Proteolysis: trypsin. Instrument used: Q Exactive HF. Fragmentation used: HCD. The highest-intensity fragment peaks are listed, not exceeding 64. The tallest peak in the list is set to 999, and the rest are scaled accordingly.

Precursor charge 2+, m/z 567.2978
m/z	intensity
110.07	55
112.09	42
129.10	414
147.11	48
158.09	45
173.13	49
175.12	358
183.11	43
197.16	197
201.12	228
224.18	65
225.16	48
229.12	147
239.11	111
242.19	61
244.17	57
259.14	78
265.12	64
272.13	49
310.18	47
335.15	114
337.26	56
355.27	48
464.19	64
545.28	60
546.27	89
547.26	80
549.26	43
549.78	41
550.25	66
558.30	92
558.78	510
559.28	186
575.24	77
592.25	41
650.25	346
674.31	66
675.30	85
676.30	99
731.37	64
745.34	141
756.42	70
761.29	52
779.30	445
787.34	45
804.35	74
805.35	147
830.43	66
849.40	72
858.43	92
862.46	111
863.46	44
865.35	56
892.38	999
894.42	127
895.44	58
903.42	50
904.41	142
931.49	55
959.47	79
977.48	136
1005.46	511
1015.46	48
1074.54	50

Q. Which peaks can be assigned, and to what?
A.
* 175.12 = y1+
* 862.46 = y8+
* 977.48 = y9+
* 272.13 = b2+
* 575.24 = b5+
* 674.31 = b6+
* 745.34 = b7+
* 858.43 = b8+
* 959.47 = b9+
* 158.09 = y1-NH3+
* 259.14 = y2-NH3+
* 830.43 = a8+
* 931.49 = a9+
* 558.30 = precursor-H2O++
* 558.78 = precursor-NH3++
* 112.09 = immonium R-NH3

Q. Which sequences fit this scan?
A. RDSSEVALTR
Confidence: 99%
Alternative assignments: none
Probable co-eluting peptide: KLLEGEEC(cam)R [z=2] - b2+ 242.19, y2+ 335.15, b3+ 355.27, y3+ 464.19, y5+ 650.25, y6+ 779.30, y7+ 892.38, y8+ 1005.46